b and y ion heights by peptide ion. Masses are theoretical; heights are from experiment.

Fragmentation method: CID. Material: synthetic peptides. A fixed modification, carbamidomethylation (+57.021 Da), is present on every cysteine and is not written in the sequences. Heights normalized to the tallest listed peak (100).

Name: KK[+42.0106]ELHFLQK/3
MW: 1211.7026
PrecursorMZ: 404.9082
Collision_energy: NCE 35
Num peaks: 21
147.113 6 y1
194.631 1 y3(2+)
268.166 3 y4(2+)
275.171 4 y2
299.208 3 b2
336.695 12 y5(2+)
339.700 38 b5(2+)
388.255 18 y3
393.237 100 y6(2+)
413.235 10 b6(2+)
428.250 22 b3
457.758 2 y7(2+)
469.777 13 b7(2+)
533.806 16 b8(2+)
535.324 58 y4
541.334 11 b4
542.811 55 y8(2+)
672.383 3 y5
678.393 7 b5
825.462 1 b6
938.546 2 b7

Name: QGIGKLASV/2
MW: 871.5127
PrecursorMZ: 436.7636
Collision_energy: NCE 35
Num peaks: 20
186.087 5 b2
205.118 49 y2
242.648 1 b5(2+)
259.171 1 y5(2+)
276.155 51 y3
287.682 5 y6(2+)
299.171 19 b3
334.708 2 b7(2+)
344.224 1 y7(2+)
356.193 3 b4
372.734 3 y8(2+)
378.224 51 b8(2+)
389.239 7 y4
484.288 14 b5
517.334 1 y5
574.356 30 y6
597.372 100 b6
668.409 82 b7
687.440 11 y7
755.441 76 b8

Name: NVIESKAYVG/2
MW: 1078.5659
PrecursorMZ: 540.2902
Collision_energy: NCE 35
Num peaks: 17
175.108 7 y2
214.119 34 b2
327.203 26 b3
338.171 3 y3
409.208 3 y4
433.735 9 y8(2+)
453.240 16 b8(2+)
456.245 11 b4
483.269 3 y9(2+)
502.774 77 b9(2+)
543.277 2 b5
624.335 16 y6
671.372 4 b6
742.409 6 b7
753.378 45 y7
866.462 100 y8
905.473 39 b8

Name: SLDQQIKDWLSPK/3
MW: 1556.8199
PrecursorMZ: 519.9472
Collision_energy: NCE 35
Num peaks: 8
201.123 5 b2
331.198 1 y3
437.245 2 y7(2+)
444.209 1 b4
621.846 5 y10(2+)
679.359 100 y11(2+)
735.901 2 y12(2+)
745.388 1 y6

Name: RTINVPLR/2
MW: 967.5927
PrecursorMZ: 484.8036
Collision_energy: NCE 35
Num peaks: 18
175.119 81 y1
242.666 6 y4(2+)
258.156 4 b2
288.203 16 y2
292.679 2 b5(2+)
299.687 2 y5(2+)
341.206 7 b6(2+)
356.229 5 y6(2+)
371.240 14 b3
385.256 29 y3
397.748 3 b7(2+)
406.753 2 y7(2+)
584.352 85 b5
598.367 17 y5
681.404 4 b6
711.451 24 y6
794.488 100 b7
812.499 55 y7

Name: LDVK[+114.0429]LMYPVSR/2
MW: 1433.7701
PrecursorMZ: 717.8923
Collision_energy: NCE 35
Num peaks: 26
229.118 2 b2
262.151 5 y2
311.171 1 y5(2+)
328.187 5 b3
342.208 4 b5(2+)
361.219 3 y3
458.272 100 y4
489.260 3 b7(2+)
537.786 2 b8(2+)
554.303 33 y8(2+)
570.325 39 b4
587.320 67 b9(2+)
603.837 66 y9(2+)
621.336 66 y5
630.836 4 b10(2+)
661.350 28 y10(2+)
683.409 31 b5
752.376 55 y6
814.449 42 b6
865.460 64 y7
977.512 63 b7
1074.565 2 b8
1107.598 7 y8
1173.634 8 b9
1206.666 1 y9
1260.666 6 b10

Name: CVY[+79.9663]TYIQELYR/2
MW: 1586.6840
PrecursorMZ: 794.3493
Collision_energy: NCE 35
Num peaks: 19
260.106 12 b2
338.182 23 y2
451.266 23 y3
503.136 37 b3
543.285 1 y8(2+)
580.309 50 y4
604.184 17 b4
708.367 100 y5
714.334 7 y10(2+)
767.247 23 b5
821.452 55 y6
880.331 32 b6
984.515 46 y7
1008.390 13 b7
1085.563 65 y8
1137.432 12 b8
1250.516 15 b9
1328.592 91 y9
1413.580 8 b10

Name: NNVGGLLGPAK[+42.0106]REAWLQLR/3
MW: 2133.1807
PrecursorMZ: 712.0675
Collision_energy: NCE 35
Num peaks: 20
229.093 3 b2
328.162 9 b3
385.183 2 b4
416.262 1 y3
529.346 1 y4
536.307 1 y8(2+)
555.289 3 b6
621.359 1 y9(2+)
668.373 8 b7
674.870 2 b13(2+)
705.404 17 y11(2+)
725.394 2 b8
733.915 58 y12(2+)
790.457 28 y13(2+)
846.999 5 y14(2+)
875.510 12 y15(2+)
904.021 100 y16(2+)
915.505 1 y7
953.555 38 y17(2+)
980.542 1 b18(2+)

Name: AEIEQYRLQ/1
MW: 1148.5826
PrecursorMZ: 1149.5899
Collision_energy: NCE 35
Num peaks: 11
416.262 5 y3
443.214 3 b4
571.272 3 b5
579.325 6 y4
707.383 44 y5
734.336 6 b6
836.426 4 y6
890.437 73 b7
949.510 100 y7
1003.521 39 b8
1078.553 2 y8

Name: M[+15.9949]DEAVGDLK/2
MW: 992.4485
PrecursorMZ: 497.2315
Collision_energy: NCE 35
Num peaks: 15
147.113 2 y1
260.197 61 y2
263.070 35 b2
375.224 8 y3
392.112 36 b3
432.245 100 y4
463.149 36 b4
531.314 49 y5
562.218 36 b5
602.351 69 y6
619.239 4 b6
731.393 45 y7
734.266 45 b7
846.420 14 y8
847.350 11 b8

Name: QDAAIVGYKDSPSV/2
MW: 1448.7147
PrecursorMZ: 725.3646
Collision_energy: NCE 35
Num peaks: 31
244.093 2 b2
302.171 9 y3
315.130 4 b3
386.167 8 b4
389.203 3 y4
426.709 2 y8(2+)
476.243 5 y9(2+)
499.251 21 b5
504.230 1 y5
531.267 2 b10(2+)
532.785 5 y10(2+)
568.303 2 y11(2+)
574.783 8 b11(2+)
598.320 22 b6
603.822 8 y12(2+)
623.309 29 b12(2+)
632.325 32 y6
655.341 8 b7
661.335 6 y13(2+)
666.825 8 b13(2+)
795.388 20 y7
818.404 5 b8
852.410 100 y8
946.499 2 b9
951.478 84 y9
1061.526 4 b10
1064.562 18 y10
1135.599 7 y11
1148.558 18 b11
1206.636 4 y12
1245.611 4 b12

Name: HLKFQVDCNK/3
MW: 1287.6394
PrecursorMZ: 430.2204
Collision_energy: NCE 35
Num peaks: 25
147.113 8 y1
211.097 1 y3(2+)
251.150 43 b2
261.156 7 y2
263.660 5 b4(2+)
268.610 8 y4(2+)
318.145 5 y5(2+)
327.690 5 b5(2+)
377.224 20 b6(2+)
379.245 11 b3
382.174 17 y6(2+)
421.186 69 y3
434.737 17 b7(2+)
455.708 6 y7(2+)
514.753 12 b8(2+)
519.755 46 y8(2+)
526.314 8 b4
536.213 77 y4
576.298 100 y9(2+)
635.282 64 y5
654.372 8 b5
753.441 8 b6
763.340 6 y6
868.468 6 b7
910.409 17 y7

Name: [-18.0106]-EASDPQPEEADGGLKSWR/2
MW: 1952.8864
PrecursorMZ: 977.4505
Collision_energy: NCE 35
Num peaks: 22
361.198 2 y2
385.135 2 b4
448.230 7 y3
482.188 1 b5
559.783 1 y10(2+)
576.325 4 y4
610.247 2 b6
672.831 26 y12(2+)
689.409 2 y5
736.860 1 y13(2+)
746.431 2 y6
785.386 100 y14(2+)
803.452 48 y7
836.342 1 b8
842.900 2 y15(2+)
886.416 1 y16(2+)
918.479 8 y8
989.516 11 y9
1036.422 1 b10
1118.559 9 y10
1247.601 2 y11
1344.654 56 y12

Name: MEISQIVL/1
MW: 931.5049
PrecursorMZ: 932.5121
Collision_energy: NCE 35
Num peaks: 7
374.174 2 b3
461.206 2 b4
559.345 4 y5
589.265 12 b5
672.429 7 y6
702.349 73 b6
801.417 100 b7